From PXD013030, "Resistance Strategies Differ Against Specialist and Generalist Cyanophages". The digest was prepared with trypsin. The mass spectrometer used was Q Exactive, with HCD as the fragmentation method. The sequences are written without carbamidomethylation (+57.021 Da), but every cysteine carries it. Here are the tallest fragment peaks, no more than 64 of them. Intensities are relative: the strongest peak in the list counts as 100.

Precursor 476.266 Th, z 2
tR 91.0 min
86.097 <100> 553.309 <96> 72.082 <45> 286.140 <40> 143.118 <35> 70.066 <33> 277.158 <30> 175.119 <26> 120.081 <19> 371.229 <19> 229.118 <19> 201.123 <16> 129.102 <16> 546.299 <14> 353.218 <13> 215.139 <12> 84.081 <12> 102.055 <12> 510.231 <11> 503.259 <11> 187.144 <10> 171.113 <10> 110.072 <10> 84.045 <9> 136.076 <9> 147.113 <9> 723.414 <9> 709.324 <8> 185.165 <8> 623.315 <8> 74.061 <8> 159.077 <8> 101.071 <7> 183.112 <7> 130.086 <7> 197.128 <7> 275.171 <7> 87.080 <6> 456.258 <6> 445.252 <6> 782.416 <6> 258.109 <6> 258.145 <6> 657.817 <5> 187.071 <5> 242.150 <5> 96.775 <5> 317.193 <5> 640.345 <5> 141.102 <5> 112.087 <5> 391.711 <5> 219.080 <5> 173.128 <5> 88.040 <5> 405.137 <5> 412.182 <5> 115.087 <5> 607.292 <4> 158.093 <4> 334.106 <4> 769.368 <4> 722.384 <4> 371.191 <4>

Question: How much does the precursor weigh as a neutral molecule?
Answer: Result 950.517 Da; calc: (m/z − 1.00728) × 2.

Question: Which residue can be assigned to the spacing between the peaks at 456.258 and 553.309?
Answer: Gap of 97.051 observed, consistent with residue mass 97.053 for proline (P).

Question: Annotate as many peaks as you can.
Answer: {"70.066": "imm P", "86.097": "imm L/I", "88.040": "imm D", "112.087": "imm R-NH3", "143.118": "int GI-CO", "158.093": "y1-NH3+", "171.113": "int GI", "175.119": "y1+", "201.123": "a2+", "229.118": "b2+", "258.145": "a3+", "277.158": "y5++", "286.140": "b3+", "456.258": "y4+", "553.309": "y5+", "723.414": "y7+"}

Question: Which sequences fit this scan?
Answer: LDGIPPSPR
Reliability: 0.98

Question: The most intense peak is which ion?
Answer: At m/z 86.097 the ion is imm L/I, which denotes the immonium ion of leucine or isoleucine.

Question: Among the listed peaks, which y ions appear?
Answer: y1, y4, y5 and y7.

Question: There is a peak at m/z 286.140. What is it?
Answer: mz=286.140; ion=b3+; description=the first 3 residues (LDG), charge 1+

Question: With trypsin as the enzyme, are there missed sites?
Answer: None.